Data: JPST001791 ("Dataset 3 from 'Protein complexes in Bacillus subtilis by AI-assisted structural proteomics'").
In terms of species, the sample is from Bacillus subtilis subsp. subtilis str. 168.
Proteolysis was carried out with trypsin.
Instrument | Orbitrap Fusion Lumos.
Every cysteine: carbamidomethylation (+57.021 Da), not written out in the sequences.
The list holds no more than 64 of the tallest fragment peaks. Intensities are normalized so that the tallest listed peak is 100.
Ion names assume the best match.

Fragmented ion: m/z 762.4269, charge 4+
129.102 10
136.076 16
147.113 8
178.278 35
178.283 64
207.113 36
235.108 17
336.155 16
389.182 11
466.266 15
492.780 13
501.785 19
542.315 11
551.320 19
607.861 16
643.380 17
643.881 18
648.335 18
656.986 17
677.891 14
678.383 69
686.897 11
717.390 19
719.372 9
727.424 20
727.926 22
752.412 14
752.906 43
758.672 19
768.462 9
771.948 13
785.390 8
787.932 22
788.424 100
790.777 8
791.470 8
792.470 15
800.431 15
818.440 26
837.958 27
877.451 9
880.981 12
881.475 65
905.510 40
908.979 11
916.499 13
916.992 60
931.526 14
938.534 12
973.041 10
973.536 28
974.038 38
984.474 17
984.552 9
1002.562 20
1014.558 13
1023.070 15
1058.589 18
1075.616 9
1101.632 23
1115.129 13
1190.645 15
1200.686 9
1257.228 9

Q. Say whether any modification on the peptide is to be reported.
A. Modifications to report: none.

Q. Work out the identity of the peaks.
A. y1-H2O 129.102, Y immonium 136.076, y1 147.113, a2 207.113, b2 235.108, b3 336.155, b4-H2O 389.182, y9-NH3^2 501.785, b6 648.335, y6 678.383, y13^2 717.390, b7 719.372, y14^2 752.906, y15^2 788.424, y7 791.470, b8-H2O 800.431, b8 818.440, y16^2 837.958, y17^2 881.475, y18^2 916.992, b9 931.526, y19^2 973.536, y19^2 13C 974.038, b10-H2O 984.552, b10 1002.562, b21^2 1014.558, y20^2 1023.070, y21^2 1058.589, b11 1101.632, y22^2 1115.129, y11 1190.645

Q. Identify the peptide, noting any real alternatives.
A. AYTAQIAVLAVLASVAADKNGIDIGFDLVK (99%)